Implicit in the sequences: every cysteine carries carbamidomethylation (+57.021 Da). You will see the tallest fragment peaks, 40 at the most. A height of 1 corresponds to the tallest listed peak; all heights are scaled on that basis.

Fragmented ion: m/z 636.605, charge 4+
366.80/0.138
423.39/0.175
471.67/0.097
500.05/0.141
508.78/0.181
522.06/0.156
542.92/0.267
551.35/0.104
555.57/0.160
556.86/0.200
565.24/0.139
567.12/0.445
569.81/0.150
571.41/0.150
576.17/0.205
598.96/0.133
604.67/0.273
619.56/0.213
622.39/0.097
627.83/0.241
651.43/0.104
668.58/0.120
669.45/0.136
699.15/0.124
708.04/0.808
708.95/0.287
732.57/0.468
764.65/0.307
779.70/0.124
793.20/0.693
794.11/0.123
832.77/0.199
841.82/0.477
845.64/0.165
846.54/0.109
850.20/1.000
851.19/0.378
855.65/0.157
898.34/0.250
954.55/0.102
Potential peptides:
1. LLHSAPLLNGINYLIIDEIHER (prob. 90%)
Mods: none
Chemical formula: C116H187N31O33
Explained intensity: 45%
Cleavages seen: 7 of 21
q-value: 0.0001
Source protein: RNA editing associated helicase 2 (REH2, Q581T1)
Residues: 1444-1465
Protein's organism: Trypanosoma brucei
Order not shown by the fragments: L1-P6, Y13-R22
Peak identities: 850.20 (y14++), 708.04 (y11++), 793.20 (y13++), 732.57 (b7), 567.12 (y14+++), 764.65 (y12++), 619.56 (b6), 845.64 (b8), 366.80 (b7++), 846.54 (b8 13C), 622.39 (b12++)

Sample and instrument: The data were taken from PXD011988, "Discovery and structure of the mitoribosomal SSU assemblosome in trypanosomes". Species sampled: Trypanosoma brucei brucei TREU927. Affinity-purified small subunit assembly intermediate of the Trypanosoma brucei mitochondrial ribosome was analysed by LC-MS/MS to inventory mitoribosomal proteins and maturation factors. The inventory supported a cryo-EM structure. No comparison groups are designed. Conditions of this sample: strain: TREU927; material: affinity-purified mitoribosomal small subunit assembly intermediate. The digesting enzyme was trypsin. Tandem mass spectra were obtained on LTQ Orbitrap Elite. Fragments were measured at unit resolution, so match them within 0.5 m/z.